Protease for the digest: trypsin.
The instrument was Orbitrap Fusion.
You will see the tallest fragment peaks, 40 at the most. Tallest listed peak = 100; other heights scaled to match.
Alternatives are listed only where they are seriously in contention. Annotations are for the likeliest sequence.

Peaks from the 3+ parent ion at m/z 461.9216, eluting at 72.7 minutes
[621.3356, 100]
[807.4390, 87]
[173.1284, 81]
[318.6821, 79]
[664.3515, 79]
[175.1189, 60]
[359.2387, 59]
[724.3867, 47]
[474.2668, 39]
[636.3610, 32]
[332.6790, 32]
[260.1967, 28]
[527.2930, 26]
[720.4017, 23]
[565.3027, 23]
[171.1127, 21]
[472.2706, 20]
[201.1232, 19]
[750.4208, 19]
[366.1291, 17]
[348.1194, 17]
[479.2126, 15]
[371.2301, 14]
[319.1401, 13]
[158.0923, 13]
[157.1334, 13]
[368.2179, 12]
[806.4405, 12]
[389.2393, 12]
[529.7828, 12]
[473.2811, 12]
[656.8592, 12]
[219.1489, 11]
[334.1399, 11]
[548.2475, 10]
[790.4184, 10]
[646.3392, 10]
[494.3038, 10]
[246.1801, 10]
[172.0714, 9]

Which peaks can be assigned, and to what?
158.0923 → y(1)-NH3
175.1189 → y(1)
332.6790 → b(6) 2+
334.1399 → FDA internal
359.2387 → y(3)
474.2668 → y(4)
527.2930 → b(5)
621.3356 → y(5)
636.3610 → a(6)
646.3392 → b(6)-H2O
656.8592 → y(11) 2+
664.3515 → b(6)
720.4017 → y(6)

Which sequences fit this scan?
{"AALRDHVFDALR": 0.99}

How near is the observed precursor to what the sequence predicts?
Calculated m/z 461.9212 implies an error of +0.8 ppm.

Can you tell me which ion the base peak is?
Ion y(5) is the peak at m/z 621.3356: the last 5 residues (FDALR), charge 1+.